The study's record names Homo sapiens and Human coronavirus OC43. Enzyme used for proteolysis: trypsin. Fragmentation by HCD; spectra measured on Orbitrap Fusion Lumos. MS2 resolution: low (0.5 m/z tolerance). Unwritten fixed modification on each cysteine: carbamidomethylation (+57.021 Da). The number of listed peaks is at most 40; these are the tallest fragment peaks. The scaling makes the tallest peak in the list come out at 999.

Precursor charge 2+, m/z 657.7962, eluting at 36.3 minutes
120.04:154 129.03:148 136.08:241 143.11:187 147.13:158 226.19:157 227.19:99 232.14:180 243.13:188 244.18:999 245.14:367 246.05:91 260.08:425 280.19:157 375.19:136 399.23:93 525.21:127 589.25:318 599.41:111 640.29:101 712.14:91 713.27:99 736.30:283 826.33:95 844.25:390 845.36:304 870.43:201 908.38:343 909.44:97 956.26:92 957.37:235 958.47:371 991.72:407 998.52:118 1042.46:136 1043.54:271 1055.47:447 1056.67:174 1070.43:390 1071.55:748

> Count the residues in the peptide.
Peptide length = 11 residues.

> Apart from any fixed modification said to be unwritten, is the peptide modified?
Yes, the following: oxidation on M9.

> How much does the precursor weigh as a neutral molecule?
M = (m/z − 1.00728) × 2 = 1313.578 Da.

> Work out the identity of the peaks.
[(147.13, "y(1)"), (244.18, "y(2)"), (589.25, "y(5)"), (736.30, "y(6)"), (908.38, "y(8)"), (1055.47, "y(9)"), (260.08, "b(2)"), (1071.55, "b(9)"), (129.03, "y(1)-H2O"), (226.19, "y(2)-H2O"), (599.41, "y(10)-H2O(2+)"), (232.14, "a(2)"), (120.04, "immonium F"), (909.44, "y(8) isotope"), (1056.67, "y(9) isotope")]

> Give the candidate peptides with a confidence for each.
VCFGDFPTM[Oxidation]PK (very strong, 99%)

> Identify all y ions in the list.
y1, y2, y5, y6, y8 and y9.